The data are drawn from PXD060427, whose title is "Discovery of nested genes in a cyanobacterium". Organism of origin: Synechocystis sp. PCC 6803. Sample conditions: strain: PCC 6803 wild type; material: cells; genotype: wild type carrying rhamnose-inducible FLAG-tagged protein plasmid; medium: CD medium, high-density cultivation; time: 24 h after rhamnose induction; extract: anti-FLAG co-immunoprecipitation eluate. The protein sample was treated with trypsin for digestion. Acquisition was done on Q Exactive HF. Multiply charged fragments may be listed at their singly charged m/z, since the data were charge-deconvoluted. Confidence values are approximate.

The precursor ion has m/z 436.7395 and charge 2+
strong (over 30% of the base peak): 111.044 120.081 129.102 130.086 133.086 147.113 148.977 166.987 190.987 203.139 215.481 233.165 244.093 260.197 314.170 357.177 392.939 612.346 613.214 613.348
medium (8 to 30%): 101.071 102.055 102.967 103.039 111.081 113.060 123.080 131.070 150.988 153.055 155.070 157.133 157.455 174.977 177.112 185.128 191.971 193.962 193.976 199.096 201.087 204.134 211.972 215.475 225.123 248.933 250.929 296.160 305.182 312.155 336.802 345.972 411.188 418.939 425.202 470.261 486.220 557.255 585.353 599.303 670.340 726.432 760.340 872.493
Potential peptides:
  LDQIEALA [0.85]
Error: -0.7 ppm; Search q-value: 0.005; Residues whose order the peaks leave open: L1-Q3, L7-A8
Fragment ions: y(2) 203.139; b(3) 357.177; b(4) 470.261; b(5) 599.303; b(6) 670.340; y(2)-H2O 185.128; imm. Q 101.071; imm. E 102.055